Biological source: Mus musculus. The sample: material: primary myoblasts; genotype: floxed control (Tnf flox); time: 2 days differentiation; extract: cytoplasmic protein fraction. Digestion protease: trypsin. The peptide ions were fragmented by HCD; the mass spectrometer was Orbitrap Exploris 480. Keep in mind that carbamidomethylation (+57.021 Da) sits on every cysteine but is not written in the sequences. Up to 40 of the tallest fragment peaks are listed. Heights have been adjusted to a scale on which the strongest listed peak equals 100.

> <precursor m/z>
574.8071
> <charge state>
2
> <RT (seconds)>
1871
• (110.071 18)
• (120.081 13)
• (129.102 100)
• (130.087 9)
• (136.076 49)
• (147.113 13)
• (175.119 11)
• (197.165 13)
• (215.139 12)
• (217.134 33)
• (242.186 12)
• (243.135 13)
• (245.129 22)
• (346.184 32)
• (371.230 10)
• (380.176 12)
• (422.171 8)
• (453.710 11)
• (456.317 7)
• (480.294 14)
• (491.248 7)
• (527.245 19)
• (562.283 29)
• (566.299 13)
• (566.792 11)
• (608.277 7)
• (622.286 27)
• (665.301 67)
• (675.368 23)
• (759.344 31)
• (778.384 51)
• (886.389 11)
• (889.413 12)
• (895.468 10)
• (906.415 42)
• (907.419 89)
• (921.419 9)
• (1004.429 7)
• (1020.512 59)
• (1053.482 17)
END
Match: KLEIGFN(+0.98)GNR (high, 95%)
Mods: deamidation on N7 | Monoisotopic mass: 1147.5986 Da | Precursor error: +0.9 ppm | Matched intensity: 39% | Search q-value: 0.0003 | Source protein: Transmembrane 9 superfamily member 3 (Tm9sf3, Q9ET30) | Location: 158-167
Identified fragments: 175.119 -> y1 +R, 346.184 -> y3 +GN, 608.277 -> y5 +FN(+0.98), 665.301 -> y6 +G, 778.384 -> y7 +I, 907.419 -> y8 +E, 1020.512 -> y9 +L, 242.186 -> b2 +KL, 371.230 -> b3 +E, 889.413 -> y8-18, 566.299 -> p-17^2, 120.081 -> imm(F)